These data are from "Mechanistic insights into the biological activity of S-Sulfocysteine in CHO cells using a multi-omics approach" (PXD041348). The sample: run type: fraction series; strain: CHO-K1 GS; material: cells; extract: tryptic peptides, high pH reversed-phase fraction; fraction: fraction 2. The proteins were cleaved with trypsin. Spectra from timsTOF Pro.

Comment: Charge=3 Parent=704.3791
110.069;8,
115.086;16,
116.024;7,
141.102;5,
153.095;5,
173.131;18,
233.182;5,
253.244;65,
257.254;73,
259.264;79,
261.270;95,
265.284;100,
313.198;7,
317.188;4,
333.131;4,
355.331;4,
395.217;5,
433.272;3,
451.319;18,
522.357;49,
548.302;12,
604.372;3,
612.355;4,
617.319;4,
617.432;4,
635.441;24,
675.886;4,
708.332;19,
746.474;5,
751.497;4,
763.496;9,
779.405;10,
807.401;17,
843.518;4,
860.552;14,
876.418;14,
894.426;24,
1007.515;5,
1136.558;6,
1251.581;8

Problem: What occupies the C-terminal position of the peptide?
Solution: K (lysine).

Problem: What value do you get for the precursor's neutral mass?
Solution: Subtract 1.00728 from the m/z and multiply the result by 3: 2110.115 Da.

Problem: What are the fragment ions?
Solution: 451.319: y1, 522.357: y2, 635.441: y3, 763.496: y4, 860.552: y5, 433.272: b1, 548.302: b2, 708.332: b3, 807.401: b4, 894.426: b5, 1007.515: b6, 1136.558: b7, 1251.581: b8, 617.432: y3-H2O, 746.474: y4-NH3, 843.518: y5-NH3, 876.418: b5-H2O, 779.405: a4

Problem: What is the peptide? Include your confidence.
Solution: [+304.2071]-QDC[+57.0215]VSIEDPQIAK[+304.2071] [very strong]

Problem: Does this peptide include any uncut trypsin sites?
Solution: There are none.